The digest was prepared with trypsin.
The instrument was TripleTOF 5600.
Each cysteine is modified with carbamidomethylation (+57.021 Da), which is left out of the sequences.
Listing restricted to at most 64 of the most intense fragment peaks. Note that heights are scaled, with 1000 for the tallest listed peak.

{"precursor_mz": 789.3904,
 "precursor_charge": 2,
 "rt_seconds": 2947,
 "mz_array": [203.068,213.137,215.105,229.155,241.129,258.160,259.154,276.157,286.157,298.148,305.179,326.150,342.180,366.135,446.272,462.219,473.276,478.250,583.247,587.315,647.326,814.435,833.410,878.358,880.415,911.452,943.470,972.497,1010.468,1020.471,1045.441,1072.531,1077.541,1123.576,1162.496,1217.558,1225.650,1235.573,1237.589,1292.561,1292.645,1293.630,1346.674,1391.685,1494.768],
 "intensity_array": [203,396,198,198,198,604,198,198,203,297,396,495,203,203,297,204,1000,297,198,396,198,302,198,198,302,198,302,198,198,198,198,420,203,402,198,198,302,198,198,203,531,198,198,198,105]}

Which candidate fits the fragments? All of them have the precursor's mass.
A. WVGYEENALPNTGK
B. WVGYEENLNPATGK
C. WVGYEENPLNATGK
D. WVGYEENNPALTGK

The answer is B. b and y ion matches: 8 for A, 10 for B, 8 for C and 8 for D.

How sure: probable
Marked peaks: 258.160 a2; 286.157 b2; 305.179 y3; 473.276 y5; 587.315 y6; 814.435 y8; 878.358 b7; 943.470 y9; 1072.531 y10; 1217.558 y11-H2O; 1235.573 y11; 1391.685 y13